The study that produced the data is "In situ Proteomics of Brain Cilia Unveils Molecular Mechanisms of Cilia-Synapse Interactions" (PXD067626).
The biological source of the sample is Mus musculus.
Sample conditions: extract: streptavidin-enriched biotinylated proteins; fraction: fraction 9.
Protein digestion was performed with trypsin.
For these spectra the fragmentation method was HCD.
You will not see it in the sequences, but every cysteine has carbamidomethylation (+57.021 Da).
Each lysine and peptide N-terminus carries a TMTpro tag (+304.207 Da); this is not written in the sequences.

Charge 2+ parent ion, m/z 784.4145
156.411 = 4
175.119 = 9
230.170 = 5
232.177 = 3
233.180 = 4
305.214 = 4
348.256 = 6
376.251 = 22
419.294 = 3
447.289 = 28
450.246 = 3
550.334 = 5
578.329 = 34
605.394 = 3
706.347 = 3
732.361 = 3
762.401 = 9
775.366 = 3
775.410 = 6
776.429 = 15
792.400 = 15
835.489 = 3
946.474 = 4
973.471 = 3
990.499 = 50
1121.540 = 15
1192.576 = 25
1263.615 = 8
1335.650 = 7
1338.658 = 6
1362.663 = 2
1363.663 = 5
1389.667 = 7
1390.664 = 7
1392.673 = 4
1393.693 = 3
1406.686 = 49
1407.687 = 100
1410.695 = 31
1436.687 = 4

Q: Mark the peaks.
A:
990.50 → y10
578.33 → b3
447.29 → b2
1192.58 → y12
376.25 → b1
776.43 → b5
1121.54 → y11
792.40 → y8
175.12 → y1
775.41 → precursor-H2O^2
348.26 → a1
550.33 → a3
305.21 → intact tag
775.37 → y8-NH3
419.29 → a2
973.47 → y10-NH3
450.25 → y4

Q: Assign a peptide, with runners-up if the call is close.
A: AAMPTPGSTAGFR
P(correct): 0.99

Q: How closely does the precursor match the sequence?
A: Using the theoretical m/z of 784.4147, one obtains an error of -0.3 ppm.

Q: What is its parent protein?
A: Conserved oligomeric Golgi complex subunit 5 (Cog5, Q8C0L8), residues 284 to 296.

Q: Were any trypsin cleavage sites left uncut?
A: Missed sites: 0.